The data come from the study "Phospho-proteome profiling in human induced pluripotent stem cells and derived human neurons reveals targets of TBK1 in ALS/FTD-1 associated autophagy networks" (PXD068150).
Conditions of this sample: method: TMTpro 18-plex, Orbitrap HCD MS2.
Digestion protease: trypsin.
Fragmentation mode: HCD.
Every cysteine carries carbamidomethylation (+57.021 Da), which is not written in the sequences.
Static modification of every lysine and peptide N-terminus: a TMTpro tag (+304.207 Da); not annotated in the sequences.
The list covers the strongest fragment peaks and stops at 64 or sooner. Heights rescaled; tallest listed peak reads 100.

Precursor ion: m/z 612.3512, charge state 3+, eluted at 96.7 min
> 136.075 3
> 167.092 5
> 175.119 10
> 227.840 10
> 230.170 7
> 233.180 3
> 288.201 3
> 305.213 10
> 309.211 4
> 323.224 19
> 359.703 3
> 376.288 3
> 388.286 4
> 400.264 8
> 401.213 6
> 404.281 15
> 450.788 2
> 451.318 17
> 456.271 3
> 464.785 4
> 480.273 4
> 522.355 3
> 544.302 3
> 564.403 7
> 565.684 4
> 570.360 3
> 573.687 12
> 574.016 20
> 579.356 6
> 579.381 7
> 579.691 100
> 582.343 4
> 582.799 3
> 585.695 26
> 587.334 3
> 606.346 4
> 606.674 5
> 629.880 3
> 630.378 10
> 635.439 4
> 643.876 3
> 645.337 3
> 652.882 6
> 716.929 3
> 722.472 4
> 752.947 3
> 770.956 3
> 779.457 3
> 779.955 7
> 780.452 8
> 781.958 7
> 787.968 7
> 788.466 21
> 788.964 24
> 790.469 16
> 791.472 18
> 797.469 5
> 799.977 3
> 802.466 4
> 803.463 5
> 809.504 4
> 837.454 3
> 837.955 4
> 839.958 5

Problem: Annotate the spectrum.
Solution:
- y1+ +K, 451.318
- y2+ +L, 564.403
- y3+ +A, 635.439
- y4+ +S, 722.472
- y5+ +S, 809.504
- b2++ +RR, 309.211
- b4-H3PO4++, 400.264
- b5-H3PO4++, 464.785
- b8-H3PO4++, 587.334
- b9-H3PO4++, 643.876
- parent-H3PO4+++, 579.691
- parent-H2O+++, 606.346
- parent-NH3+++, 606.674
- whole tag, 305.213

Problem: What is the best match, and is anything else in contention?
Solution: RRLS(+79.97)ESSALK (99%)

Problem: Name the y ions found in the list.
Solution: y1, y2, y3, y4 and y5.

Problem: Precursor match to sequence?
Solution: Calculated m/z 612.3514 implies an error of -0.3 ppm.

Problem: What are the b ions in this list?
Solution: b2.

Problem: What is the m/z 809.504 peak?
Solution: The identity of the m/z 809.504 peak is y5+: the last 5 residues (SSALK), charge 1+.